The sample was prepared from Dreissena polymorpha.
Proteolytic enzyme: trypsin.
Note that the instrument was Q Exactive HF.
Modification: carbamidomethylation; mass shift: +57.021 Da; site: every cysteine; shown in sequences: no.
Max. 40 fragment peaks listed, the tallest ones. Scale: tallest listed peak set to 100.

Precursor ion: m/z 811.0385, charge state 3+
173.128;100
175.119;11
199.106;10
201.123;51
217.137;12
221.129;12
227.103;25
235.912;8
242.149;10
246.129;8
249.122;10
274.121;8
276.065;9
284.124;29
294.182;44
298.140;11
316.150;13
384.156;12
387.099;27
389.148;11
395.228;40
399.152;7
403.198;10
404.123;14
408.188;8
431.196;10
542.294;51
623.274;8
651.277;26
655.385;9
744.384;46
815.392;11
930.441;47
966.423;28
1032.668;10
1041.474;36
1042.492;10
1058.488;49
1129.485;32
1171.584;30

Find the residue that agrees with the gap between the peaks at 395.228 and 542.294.
For a gap of 147.066, the match is phenylalanine (F), with residue mass 147.068.

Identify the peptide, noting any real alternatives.
SLDPEGFGYYMIQDCIFTFK 99%

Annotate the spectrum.
a2 173.128
b2 201.123
y4 542.294
y7 930.441
y2 294.182
y3 395.228
y8-NH3 1041.474
b10 1129.485
y9 1171.584
internal PEG 284.124
b9 966.423
internal PEGFGY 651.277
internal PE 227.103
internal QDC 404.123
b3 316.150
internal GYY 384.156
internal FT-CO 221.129
b3-H2O 298.140
internal DCI 389.148
internal FT 249.122
internal PEGF 431.196
internal PE-CO 199.106
internal IQ 242.149
internal DC 276.065
y5 655.385
internal CI 274.121
internal CI-CO 246.129
internal DPEG 399.152

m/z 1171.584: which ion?
The peak at m/z 1171.584 belongs to y9, i.e. the last 9 residues (IQDCIFTFK), charge 1+.

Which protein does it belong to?
Thiaminase-2/PQQC domain-containing protein (DPMN_125119, A0A9D4GTD5), residues 65 to 84.

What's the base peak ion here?
m/z 173.128 represents a2, namely the first 2 residues (SL), charge 1+, minus CO.

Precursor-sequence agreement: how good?
The deviation from the calculated m/z of 811.0377 is +1.0 ppm.